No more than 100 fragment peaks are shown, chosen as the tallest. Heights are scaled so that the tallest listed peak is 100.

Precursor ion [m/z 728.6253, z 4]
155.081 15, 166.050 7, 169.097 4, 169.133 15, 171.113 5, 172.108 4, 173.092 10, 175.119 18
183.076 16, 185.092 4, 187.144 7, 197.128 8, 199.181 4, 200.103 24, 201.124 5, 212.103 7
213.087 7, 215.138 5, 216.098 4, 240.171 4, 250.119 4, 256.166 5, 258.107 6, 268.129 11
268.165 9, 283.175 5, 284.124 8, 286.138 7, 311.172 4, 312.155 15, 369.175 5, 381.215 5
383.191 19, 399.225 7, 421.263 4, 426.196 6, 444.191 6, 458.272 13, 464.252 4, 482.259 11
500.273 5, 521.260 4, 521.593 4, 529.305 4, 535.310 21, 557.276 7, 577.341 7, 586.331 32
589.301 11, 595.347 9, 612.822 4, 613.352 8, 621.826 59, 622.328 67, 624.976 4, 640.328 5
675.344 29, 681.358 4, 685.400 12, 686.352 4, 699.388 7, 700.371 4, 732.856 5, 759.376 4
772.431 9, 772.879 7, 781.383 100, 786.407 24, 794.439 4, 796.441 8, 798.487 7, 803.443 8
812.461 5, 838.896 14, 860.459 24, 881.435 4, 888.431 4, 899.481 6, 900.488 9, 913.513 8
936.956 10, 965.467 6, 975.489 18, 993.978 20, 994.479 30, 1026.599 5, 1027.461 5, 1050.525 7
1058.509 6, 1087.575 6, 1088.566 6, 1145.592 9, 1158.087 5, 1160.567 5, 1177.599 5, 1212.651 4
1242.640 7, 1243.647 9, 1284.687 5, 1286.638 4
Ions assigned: a2 172.11, y1 175.12, b2-NH3 183.08, b2 200.10, int GGP 212.10, int PST-H2O 268.13, int PDA 284.12, int PST 286.14, int GGPV 311.17, int PVD 312.16, int GPVD 369.18, int PSTL 399.23, int PSTLT 500.27, y14³⁺ 521.26, y14³⁺ isotope 521.59, y4 535.31, y10²⁺ 589.30, int PSTLTL 613.35, y17³⁺ 624.98, y12²⁺ 675.34, b7-H2O 681.36, y13²⁺ 732.86, y14²⁺ 781.38, b8-H2O 794.44, y15²⁺ 838.90, y16²⁺ 888.43, y17²⁺ 936.96, y18²⁺ 965.47, y19²⁺ 993.98, y19²⁺ isotope 994.48, y20²⁺ 1050.53, y10-NH3 1160.57, y10 1177.60
Candidate sequences: {"AQPSTLTLIGGPVDPDATPTEVTDFGRR": "90%"}
Modifications: none; Mass error: -0.1 ppm; Explained intensity: 40%; Bond coverage: 13 of 27; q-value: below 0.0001; Observed mass: 2910.472 Da
Apparently also in the isolation window: APFDGVVLSGDLDQSVGAPVSR (3+), giving b2 169.10, y4 458.27, y5 529.31, y6 586.33, y7 685.40, b7 686.35, y8 772.43, y9 900.49, b11 1058.51

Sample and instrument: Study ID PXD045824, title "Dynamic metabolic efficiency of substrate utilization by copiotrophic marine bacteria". The study covers Alteromonas macleodii and Ruegeria pomeroyi DSS-3. Recorded for this sample: strain: DSS-3; material: cells; medium: acetate. Protein cleavage by trypsin. Analysis was carried out on Orbitrap Fusion.